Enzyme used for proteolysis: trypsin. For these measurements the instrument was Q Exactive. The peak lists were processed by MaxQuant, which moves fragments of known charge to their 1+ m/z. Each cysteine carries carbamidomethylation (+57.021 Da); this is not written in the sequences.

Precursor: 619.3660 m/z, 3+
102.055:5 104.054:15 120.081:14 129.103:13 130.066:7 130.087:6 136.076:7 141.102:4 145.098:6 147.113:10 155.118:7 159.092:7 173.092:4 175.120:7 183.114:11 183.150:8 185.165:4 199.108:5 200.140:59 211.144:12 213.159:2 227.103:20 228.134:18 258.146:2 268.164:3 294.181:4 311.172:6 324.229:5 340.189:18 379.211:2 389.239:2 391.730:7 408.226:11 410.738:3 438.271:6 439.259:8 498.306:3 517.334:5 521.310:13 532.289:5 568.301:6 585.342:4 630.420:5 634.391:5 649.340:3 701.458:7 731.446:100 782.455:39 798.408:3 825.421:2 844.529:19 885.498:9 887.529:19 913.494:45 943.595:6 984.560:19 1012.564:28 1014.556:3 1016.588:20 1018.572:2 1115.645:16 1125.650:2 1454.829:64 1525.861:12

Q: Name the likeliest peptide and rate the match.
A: {"IRDLINGMVLPLLNFK": "99%"}

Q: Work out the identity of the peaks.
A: {"104.05": "Imm-M", "120.08": "Imm-F", "129.10": "y1-H2O", "130.09": "y1-NH3", "147.11": "y1", "183.15": "LP-CO internal", "185.17": "VL-CO internal", "200.14": "IN-CO internal", "211.14": "LP internal", "213.16": "VL internal", "228.13": "IN internal", "294.18": "y2", "324.23": "LPL internal", "391.73": "b7²⁺", "408.23": "y3", "438.27": "PLLN internal", "498.31": "b4", "521.31": "y4", "585.34": "PLLNF internal", "634.39": "y5", "731.45": "y6", "782.46": "b7", "844.53": "y7", "885.50": "a8", "913.49": "b8", "943.60": "y8", "1012.56": "b9", "1125.65": "b10"}

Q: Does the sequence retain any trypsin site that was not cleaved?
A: Missed after R2; count 1.

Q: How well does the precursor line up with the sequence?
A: By calculation the m/z is 619.3657, which means an error of +0.4 ppm.